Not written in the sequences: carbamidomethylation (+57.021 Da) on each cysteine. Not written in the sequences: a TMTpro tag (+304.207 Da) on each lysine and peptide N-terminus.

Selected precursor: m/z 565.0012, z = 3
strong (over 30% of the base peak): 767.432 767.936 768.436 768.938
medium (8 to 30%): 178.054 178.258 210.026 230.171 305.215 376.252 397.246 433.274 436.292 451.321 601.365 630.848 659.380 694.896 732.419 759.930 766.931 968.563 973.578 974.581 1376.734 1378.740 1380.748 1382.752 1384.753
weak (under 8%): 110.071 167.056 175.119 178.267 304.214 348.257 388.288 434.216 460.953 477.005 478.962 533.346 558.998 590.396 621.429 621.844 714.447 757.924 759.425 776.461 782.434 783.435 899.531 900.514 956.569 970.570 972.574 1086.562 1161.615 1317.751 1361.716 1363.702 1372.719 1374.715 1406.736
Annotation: 451.32 y1, 304.21 y2 2+, 397.25 y4 2+, 1317.75 y10, 659.38 y10 2+, 376.25 b1, 433.27 b2, 601.37 b4, 714.45 b5, 900.51 b7, 1086.56 b9, 621.84 b10 2+, 590.40 y2-NH3, 776.46 y4-NH3, 348.26 a1, 559.00 precursor-H2O 3+, 305.22 intact tag
Rank 1: AGPALGEGERK
Estimated probability: 90%
Close rivals: none close
PTMs: only the fixed ones
Molecular formula: C61[13C]14H127N17[15N]4O22
Precursor error: +0.1 ppm
Matched intensity: 15%
Backbone bonds with an ion: 7 of 10
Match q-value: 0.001
Source protein: Serrate RNA effector molecule homolog (Srrt, Q99MR6)
Protein positions: 291-301
Protein's organism: Mus musculus
Measured neutral mass: 1691.982 Da

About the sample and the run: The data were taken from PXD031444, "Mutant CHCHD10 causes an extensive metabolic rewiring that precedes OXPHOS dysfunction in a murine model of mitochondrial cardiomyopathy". Derived from Mus musculus. Experimental condition: material: heart. Digestion enzyme: trypsin. Instrument used: Orbitrap Fusion Lumos. Fragmentation used: HCD.